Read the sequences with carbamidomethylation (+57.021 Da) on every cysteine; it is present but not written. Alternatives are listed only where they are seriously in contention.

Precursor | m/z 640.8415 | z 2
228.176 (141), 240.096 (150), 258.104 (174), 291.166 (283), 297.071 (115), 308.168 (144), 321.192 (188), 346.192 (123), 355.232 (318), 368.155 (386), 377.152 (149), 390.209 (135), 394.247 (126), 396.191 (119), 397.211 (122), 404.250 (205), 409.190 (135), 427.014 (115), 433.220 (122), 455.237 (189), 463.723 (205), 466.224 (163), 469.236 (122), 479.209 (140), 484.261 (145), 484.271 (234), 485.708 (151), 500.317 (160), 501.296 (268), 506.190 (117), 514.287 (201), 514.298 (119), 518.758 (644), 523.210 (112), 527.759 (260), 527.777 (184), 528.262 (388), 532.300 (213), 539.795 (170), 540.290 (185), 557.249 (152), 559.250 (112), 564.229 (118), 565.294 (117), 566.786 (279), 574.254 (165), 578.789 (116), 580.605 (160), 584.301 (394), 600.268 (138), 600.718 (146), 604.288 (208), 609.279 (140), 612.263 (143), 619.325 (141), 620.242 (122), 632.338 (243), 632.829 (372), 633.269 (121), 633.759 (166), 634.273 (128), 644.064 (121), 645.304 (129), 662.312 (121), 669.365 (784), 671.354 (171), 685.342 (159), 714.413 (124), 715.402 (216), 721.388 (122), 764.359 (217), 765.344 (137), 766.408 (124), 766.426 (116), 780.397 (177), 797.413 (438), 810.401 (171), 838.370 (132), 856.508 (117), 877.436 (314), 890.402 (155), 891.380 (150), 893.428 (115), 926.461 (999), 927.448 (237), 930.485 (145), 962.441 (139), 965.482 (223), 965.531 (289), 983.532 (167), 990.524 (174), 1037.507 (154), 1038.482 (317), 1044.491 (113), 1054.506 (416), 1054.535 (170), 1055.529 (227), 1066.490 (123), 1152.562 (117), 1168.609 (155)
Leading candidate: LLQEQHQLSGK, 99%
Intensity explained: 32%
Bonds covered: 8 of 10
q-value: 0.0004
Precursor neutral mass: 1279.668 Da
Order not fixed by the main ion series: S9-K11
Annotation:
* 291.166 = y3
* 404.250 = y4
* 532.300 = y5
* 669.365 = y6
* 797.413 = y7
* 926.461 = y8
* 1054.535 = y9
* 527.759 = y9(2+)
* 584.301 = y10(2+)
* 355.232 = b3
* 484.271 = b4
* 877.436 = b7
* 990.524 = b8
* 514.298 = y5-18
* 780.397 = y7-17
* 390.209 = y7-18(2+)
* 1037.507 = y9-17
* 518.758 = y9-18(2+)
* 632.338 = precursor-17(2+)

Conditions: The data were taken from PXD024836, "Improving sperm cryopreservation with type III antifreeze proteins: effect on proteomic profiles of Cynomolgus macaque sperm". Recorded for this sample: organism: Macaca fascicularis; material: sperm. Proteins were digested with trypsin. Data were collected on timsTOF Pro.